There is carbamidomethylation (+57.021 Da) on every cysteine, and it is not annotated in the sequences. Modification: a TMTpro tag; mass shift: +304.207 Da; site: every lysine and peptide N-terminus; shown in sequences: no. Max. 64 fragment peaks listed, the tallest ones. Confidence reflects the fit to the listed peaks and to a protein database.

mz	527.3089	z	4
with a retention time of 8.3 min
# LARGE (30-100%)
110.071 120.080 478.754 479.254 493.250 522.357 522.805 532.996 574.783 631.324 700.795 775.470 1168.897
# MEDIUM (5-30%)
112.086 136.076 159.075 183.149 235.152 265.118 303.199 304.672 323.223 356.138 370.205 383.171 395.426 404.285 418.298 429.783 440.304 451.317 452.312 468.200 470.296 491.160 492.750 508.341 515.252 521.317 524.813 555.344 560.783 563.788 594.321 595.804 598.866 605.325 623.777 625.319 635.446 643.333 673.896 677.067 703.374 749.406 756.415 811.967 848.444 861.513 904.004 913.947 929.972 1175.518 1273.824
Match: VHCFHYLIPLAK
ID confidence: firm, 99%
Modified residues: only the fixed ones
Molecular formula: C88[13C]14H158N20[15N]4O21S
Calculated mass: 2105.2105 Da
Share of listed intensity explained: 33%
Peak labels: 110.07: Imm-H; 120.08: Imm-F; 136.08: Imm-Y; 404.29: b1; 451.32: y1; 493.25: b5^2+; 522.36: y2; 522.81: prec-18^4+; 574.78: b6^2+; 631.32: b7^2+; 635.45: y3; 848.44: b4

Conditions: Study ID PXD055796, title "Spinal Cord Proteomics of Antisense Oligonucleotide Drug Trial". Species: Homo sapiens. The protease used was trypsin. Which instrument and fragmentation? Orbitrap Astral and HCD.